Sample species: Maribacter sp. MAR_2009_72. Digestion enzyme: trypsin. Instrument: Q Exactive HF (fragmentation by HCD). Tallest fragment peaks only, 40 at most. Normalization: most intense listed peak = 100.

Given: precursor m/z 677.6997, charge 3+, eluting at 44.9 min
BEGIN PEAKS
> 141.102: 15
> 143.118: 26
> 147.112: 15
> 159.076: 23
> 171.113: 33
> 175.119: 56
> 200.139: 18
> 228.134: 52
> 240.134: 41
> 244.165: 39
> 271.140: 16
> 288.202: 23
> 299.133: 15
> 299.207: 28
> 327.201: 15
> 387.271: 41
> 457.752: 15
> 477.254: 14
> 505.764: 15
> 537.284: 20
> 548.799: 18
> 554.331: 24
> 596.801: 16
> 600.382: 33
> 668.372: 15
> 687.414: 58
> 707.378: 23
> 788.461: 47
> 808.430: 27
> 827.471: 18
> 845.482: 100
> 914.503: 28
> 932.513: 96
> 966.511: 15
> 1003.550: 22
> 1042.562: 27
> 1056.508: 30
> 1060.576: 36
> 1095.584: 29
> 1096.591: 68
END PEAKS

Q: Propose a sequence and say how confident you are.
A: VAGVNITGSATGASGTSNVVIR
How sure: 0.99
Other contenders: none in contention

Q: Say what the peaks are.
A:
  175.119 y1
  288.202 y2
  387.271 y3
  600.382 y5
  687.414 y6
  788.461 y7
  845.482 y8
  932.513 y9
  1003.550 y10
  1060.576 y11
  966.511 y21(2+)
  171.113 b2
  228.134 b3
  327.201 b4
  554.331 b6
  827.471 y8-H2O
  914.503 y9-H2O
  457.752 y9-H2O(2+)
  1042.562 y11-H2O
  143.118 a2
  200.139 a3
  299.207 a4
  159.076 int(TG)
  271.140 int(GVN)

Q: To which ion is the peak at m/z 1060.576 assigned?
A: Identity of m/z 1060.576: y11 - the last 11 residues (GASGTSNVVIR), charge 1+.

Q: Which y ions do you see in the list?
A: y1, y2, y3, y5, y6, y7, y8, y9, y10, y11 and y21.

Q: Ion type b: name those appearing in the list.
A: b2, b3, b4 and b6.